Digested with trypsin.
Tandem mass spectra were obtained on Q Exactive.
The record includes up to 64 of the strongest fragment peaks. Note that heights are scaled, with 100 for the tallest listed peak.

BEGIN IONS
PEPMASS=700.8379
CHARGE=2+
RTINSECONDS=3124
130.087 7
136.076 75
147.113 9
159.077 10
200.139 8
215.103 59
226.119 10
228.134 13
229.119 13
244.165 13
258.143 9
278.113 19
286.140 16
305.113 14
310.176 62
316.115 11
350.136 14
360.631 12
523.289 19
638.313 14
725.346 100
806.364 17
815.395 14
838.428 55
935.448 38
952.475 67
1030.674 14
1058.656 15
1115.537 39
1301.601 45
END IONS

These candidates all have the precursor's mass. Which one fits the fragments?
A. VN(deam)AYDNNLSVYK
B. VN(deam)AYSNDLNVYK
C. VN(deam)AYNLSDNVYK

C. Matched b and y ions by option: 7 for A, 8 for B and 11 for C.

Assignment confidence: 0.99
Fragment matches: 130.087 is y1-NH3 | 136.076 is immonium Y | 147.113 is y1 | 200.139 is int. NL-CO | 215.103 is b2 | 228.134 is int. NL | 258.143 is a3 | 278.113 is int. YN | 286.140 is b3 | 310.176 is y2 | 350.136 is int. N(deam)AY | 523.289 is y4 | 638.313 is y5 | 725.346 is y6 | 838.428 is y7 | 935.448 is y8-NH3 | 952.475 is y8 | 1115.537 is y9 | 1301.601 is y11